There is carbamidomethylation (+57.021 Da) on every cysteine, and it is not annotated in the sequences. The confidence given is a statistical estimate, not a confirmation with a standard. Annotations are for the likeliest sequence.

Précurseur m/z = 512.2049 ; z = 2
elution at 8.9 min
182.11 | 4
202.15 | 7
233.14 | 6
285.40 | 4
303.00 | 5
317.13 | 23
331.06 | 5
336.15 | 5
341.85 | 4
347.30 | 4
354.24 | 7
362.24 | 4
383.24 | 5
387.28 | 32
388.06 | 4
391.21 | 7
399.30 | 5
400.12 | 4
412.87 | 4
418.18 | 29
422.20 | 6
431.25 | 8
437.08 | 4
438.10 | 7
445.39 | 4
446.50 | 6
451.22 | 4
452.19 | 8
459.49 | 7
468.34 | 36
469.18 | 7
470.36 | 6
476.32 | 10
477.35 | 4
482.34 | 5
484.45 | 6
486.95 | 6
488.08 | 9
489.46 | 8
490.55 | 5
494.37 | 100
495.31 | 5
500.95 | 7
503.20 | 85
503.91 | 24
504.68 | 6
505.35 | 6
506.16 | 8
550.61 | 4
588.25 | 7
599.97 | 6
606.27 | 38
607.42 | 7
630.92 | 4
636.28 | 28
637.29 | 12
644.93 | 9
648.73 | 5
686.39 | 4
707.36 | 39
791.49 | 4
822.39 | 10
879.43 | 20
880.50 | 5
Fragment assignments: 606.27 is y5, 707.36 is y6 +T, 822.39 is y7 +N(deam), 879.43 is y8 +G, 202.15 is b3 +SGG, 317.13 is b4 +N(deam), 505.35 is b6 +TS, 431.25 is y8-H2O++, 418.18 is y3 or b5, 503.20 is precursor-H2O++, 607.42 is y5 13C, 880.50 is y8 13C
Possible sequences:
* SGGN(deam)TSTDHF	99%
Modifications: deamidation on N4
Molecular formula: C41H58N12O19
Calculated mass: 1022.3941 Da
Mass error: +1.1 ppm
Intensity explained: 36%
Backbone bonds with an ion: 5 of 9
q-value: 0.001
From protein: Apolipoprotein B-100 (APOB, P04114)

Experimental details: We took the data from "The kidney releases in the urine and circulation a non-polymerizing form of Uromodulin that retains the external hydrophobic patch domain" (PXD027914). The sample was obtained from Homo sapiens. Recorded for this sample: method: Orbitrap Fusion Lumos, chymotrypsin digest, CID. Protein digestion was performed with chymotrypsin. Fragmentation | CID. Fragment m/z values are accurate only to about 0.5.